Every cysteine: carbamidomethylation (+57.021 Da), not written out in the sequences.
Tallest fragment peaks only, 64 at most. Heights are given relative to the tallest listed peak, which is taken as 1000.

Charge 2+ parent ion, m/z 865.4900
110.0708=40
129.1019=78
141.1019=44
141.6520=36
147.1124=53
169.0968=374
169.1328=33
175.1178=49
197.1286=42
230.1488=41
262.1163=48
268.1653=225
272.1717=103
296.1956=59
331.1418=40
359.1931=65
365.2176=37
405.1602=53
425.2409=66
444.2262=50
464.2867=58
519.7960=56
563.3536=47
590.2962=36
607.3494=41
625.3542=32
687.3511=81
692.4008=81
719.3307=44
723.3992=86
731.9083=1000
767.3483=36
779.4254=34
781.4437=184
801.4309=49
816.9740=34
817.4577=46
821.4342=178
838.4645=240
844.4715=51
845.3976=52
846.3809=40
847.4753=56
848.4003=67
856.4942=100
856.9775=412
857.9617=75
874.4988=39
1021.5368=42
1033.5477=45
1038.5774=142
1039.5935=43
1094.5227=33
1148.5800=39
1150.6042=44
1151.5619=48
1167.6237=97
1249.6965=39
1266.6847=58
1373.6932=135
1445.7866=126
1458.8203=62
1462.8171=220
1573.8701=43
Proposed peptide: PAVPVVESIPANQRPR (confidence 0.99)
Modifications: none
Molecular formula: C76H128N24O22
Monoisotopic mass: 1728.9635 Da
Precursor error: +1.1 ppm
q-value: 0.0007
Source protein: Transcription termination factor Rho (rho, A0A4Q5HGU7)
Measured neutral mass: 1728.965 Da
Peptide ends: one end was not made by the enzyme
Residues the ladder does not order: P10-R14
Assigned peaks: 141.1019: a2 | 169.0968: b2 | 169.1328: internal VP-CO | 175.1178: y1 | 197.1286: internal VP | 268.1653: b3 | 272.1717: y2 | 296.1956: internal VPV | 365.2176: b4 | 425.2409: internal PVVE | 464.2867: b5 | 519.7960: y9++ | 563.3536: b6 | 625.3542: internal PVVESI | 692.4008: b7 | 723.3992: y13-NH3++ | 731.9083: y13++ | 779.4254: b8 | 781.4437: y14++ | 816.9740: y15++ | 821.4342: y7-NH3 | 838.4645: y7 | 856.4942: p-H2O++ | 856.9775: p-NH3++ | 874.4988: b9-H2O | 1038.5774: y9 | 1150.6042: y10-NH3 | 1167.6237: y10 | 1266.6847: y11 | 1445.7866: y13-NH3 | 1458.8203: b14 | 1462.8171: y13

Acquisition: Digestion protease: trypsin. Instrument: Orbitrap Exploris 480, HCD.